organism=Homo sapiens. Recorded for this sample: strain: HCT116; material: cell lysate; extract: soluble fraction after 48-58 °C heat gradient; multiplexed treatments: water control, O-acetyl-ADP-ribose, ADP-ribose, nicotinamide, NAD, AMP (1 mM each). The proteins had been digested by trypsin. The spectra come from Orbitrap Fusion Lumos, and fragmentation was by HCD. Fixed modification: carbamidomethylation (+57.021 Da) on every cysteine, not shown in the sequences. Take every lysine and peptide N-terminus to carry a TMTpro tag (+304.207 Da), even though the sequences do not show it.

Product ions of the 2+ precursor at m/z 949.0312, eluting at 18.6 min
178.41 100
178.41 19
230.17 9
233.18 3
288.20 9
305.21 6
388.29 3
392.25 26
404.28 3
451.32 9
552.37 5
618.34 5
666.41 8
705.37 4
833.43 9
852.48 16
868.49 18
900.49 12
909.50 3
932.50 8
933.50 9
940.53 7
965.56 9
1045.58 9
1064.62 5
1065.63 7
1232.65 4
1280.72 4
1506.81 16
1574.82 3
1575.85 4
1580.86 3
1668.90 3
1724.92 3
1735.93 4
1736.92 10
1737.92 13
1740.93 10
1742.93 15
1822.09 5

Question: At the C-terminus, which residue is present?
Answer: Lysine, symbol K.

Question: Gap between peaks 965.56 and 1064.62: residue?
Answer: Delta = 99.06; match: valine (V) (residue mass 99.07).

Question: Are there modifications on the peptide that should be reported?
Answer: No modification to report.

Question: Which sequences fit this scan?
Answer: SPESQVIGENTK - almost certain

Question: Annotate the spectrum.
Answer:
y1: 451.32
y2: 552.37
y3: 666.41
y5: 852.48
y6: 965.56
y7: 1064.62
b1: 392.25
b3: 618.34
b4: 705.37
b5: 833.43
b6: 932.50
b7: 1045.58
p-NH3²⁺: 940.53
cleaved tag: 305.21
b6 M+1: 933.50
y7 M+1: 1065.63

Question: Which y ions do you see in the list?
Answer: y1, y2, y3, y5, y6 and y7.